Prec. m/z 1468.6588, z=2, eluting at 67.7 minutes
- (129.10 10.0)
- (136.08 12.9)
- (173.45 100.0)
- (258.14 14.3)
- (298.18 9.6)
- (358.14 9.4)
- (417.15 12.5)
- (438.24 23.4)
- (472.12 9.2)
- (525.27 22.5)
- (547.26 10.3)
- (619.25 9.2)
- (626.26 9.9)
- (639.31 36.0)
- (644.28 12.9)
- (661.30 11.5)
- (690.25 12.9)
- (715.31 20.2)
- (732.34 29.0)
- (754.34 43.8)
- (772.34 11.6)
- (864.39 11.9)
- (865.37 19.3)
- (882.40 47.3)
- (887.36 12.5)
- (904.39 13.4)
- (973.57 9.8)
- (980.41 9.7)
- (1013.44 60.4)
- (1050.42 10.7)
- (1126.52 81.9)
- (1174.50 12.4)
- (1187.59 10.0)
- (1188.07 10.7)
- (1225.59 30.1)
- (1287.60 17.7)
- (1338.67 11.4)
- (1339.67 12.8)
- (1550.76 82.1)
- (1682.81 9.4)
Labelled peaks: 438.24 y3 | 525.27 y4 | 639.31 y5 | 754.34 y6 | 882.40 y7 | 1013.44 y8 | 1126.52 y9 | 1225.59 y10 | 1338.67 y11 | 1550.76 y13 | 547.26 b5 | 661.30 b6 | 732.34 b7 | 129.10 y1-H2O | 258.14 y2-NH3 | 865.37 y7-NH3 | 298.18 b3-H2O | 644.28 b6-NH3 | 715.31 b7-NH3 | 772.34 b8-NH3 | 887.36 b9-NH3 | 1050.42 b10-NH3 | 358.14 int. QDN | 417.15 int. C[Carbamidomethyl]ANA | 136.08 imm(Y) | 1339.67 y11 M+1
Sequence: LTTC[Carbamidomethyl]ANAGDYSTMPDIVLMQDNSYQK (0.99)
Theoretical neutral mass: 2935.3038 Da; Mass error: -0.3 ppm; Backbone bonds with an ion: 13 of 25; Measured neutral mass: 2935.303 Da; Order not fixed by the main ion series: L1-A5, G8-M13, P14-D15, Y24-K26

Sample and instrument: Sample conditions: organism: mouse cecal microbiota; treatment: 100% U-13C glucose labelling; medium: deoxygenated M9 medium with 0.3 g/L sodium thioglycolate; setting: anaerobic incubation. The protease used was trypsin. Run on Orbitrap Fusion Lumos, fragmented with HCD.